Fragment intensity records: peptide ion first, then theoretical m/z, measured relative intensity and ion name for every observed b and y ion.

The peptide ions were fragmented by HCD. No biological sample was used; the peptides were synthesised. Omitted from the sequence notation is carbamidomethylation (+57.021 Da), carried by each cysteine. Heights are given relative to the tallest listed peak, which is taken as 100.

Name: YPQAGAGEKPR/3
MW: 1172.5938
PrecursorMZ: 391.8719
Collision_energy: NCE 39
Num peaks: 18
136.589 1 y2^2
175.119 50 y1
200.637 1 y3^2
261.123 5 b2
265.158 1 y4^2
272.172 100 y2
293.669 30 y5^2
329.188 20 y6^2
357.698 29 y7^2
393.217 18 y8^2
400.267 60 y3
457.246 2 y9^2
529.309 18 y4
586.331 75 y5
657.368 19 y6
714.389 74 y7
785.426 58 y8
913.485 11 y9

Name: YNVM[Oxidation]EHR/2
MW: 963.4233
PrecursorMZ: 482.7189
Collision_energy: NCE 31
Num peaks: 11
175.119 41 y1
278.114 100 b2
294.632 3 y4^2
312.178 50 y2
344.166 29 y5^2
377.182 11 b3
401.187 38 y6^2
441.220 35 y3
588.256 70 y4
687.324 79 y5
801.367 34 y6

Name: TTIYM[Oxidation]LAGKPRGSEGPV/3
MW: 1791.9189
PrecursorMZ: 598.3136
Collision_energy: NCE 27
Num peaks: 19
118.086 2 y1
203.103 29 b2
215.139 24 y2
272.160 10 y3
316.187 2 b3
492.267 2 y10^2
527.786 3 y11^2
584.328 4 y12^2
657.845 14 y13^2
739.370 66 b6
739.377 66 y14^2
761.390 8 b14^2
789.901 100 b15^2
795.919 99 y15^2
798.410 9 y8
838.427 2 b16^2
846.443 14 y16^2
983.527 6 y10
1054.564 3 y11

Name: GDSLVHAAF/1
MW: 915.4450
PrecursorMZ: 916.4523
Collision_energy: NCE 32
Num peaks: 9
260.088 17 b3
373.172 26 b4
445.219 100 y4
472.240 17 b5
544.288 12 y5
609.299 81 b6
680.336 76 b7
744.404 11 y7
751.373 32 b8

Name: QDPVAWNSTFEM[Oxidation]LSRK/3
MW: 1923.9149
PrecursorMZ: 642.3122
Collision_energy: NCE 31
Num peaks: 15
147.113 17 y1
244.093 33 b2
511.251 4 b5
514.266 5 y8^2
557.782 6 y9^2
614.803 31 y10^2
650.365 4 y5
707.843 45 y11^2
743.361 73 y12^2
779.408 8 y6
792.896 16 y13^2
841.422 100 y14^2
926.476 18 y7
1114.556 8 y9
1228.599 8 y10

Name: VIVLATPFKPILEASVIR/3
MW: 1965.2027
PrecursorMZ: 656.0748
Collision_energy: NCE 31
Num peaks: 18
175.119 20 y1
213.160 100 b2
288.203 4 y2
312.228 29 b3
474.303 5 y4
499.306 5 y9^2
545.341 17 y5
563.353 19 y10^2
674.383 16 y6
685.414 47 y12^2
735.938 23 y13^2
771.456 31 y14^2
787.467 17 y7
827.998 41 y15^2
877.532 86 y16^2
997.604 85 y9
1125.699 5 y10
1369.820 14 y12

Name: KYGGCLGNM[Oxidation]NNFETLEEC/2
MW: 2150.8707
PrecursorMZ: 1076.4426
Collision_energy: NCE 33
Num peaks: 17
179.048 100 y1
292.166 5 b2
308.091 21 y2
406.208 2 b4
437.134 11 y3
550.218 6 y4
566.239 8 b5
613.258 9 b11^2
679.323 20 b6
686.792 6 b12^2
736.345 7 b7
780.308 3 y6
801.837 3 b14^2
850.388 8 b8
1111.466 6 b10
1225.509 5 b11
1372.577 3 b12

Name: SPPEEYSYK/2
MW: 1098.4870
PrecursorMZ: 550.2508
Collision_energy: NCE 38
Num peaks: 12
147.113 40 y1
185.092 52 b2
282.145 4 b3
310.176 16 y2
397.208 29 y3
458.208 32 y7^2
506.735 33 y8^2
560.271 29 y4
689.314 18 y5
703.293 4 b6
818.357 18 y6
915.409 100 y7

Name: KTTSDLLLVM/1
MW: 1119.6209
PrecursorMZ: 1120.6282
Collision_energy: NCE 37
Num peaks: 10
150.058 3 y1
230.150 21 b2
249.127 6 y2
331.198 12 b3
418.230 13 b4
533.257 100 b5
646.341 94 b6
759.425 77 b7
872.509 33 b8
971.577 8 b9

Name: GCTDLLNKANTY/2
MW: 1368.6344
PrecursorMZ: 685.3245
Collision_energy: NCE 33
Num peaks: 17
182.081 55 y1
218.059 100 b2
283.129 61 y2
319.107 12 b3
434.134 35 b4
547.218 27 b5
594.788 4 b11^2
596.304 34 y5
660.302 13 b6
710.347 69 y6
774.345 4 b7
823.431 60 y7
936.515 27 y8
973.477 31 b9
1051.542 22 y9
1087.520 29 b10
1152.589 23 y10

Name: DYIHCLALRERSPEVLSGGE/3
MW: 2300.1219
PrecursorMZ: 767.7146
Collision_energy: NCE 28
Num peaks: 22
148.060 36 y1
205.082 36 y2
262.103 20 y3
279.098 31 b2
349.135 22 y4
392.182 3 b3
462.219 8 y5
529.241 7 b4
714.364 3 b11^2
714.876 5 y13^2
750.394 5 y14^2
757.880 3 b12^2
806.936 14 y15^2
870.928 22 b14^2
886.952 56 y16^2
920.462 23 b15^2
955.481 100 y17^2
977.004 47 b16^2
1012.023 39 y18^2
1020.520 23 b17^2
1049.031 18 b18^2
1077.542 18 b19^2

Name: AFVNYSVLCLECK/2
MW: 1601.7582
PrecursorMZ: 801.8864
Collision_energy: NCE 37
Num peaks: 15
147.113 14 y1
219.113 100 b2
307.143 77 y2
318.181 11 b3
432.224 3 b4
436.186 20 y3
549.270 29 y4
595.287 7 b5
709.301 52 y5
822.385 43 y6
921.453 18 y7
1008.485 36 y8
1171.549 21 y9
1285.592 11 y10
1384.660 3 y11

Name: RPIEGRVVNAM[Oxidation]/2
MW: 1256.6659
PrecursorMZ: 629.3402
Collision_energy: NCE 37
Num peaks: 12
166.053 100 y1
237.090 11 y2
355.209 12 b6^2
367.245 9 b3
404.743 11 b7^2
454.277 10 b8^2
496.288 21 b4
511.299 29 b9^2
546.817 25 b10^2
553.309 12 b5
762.393 10 y7
1101.572 20 y10

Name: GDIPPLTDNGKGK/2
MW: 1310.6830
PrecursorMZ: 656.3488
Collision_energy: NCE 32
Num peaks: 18
147.113 3 y1
173.056 1 b2
204.134 6 y2
286.140 6 b3
332.229 1 y3
383.193 2 b4
416.730 1 y8^2
465.256 16 y9^2
480.245 1 b5
503.294 4 y5
513.783 100 y10^2
570.325 1 y11^2
618.321 2 y6
627.838 1 y12^2
719.368 6 y7
832.452 4 y8
929.505 26 y9
1026.558 23 y10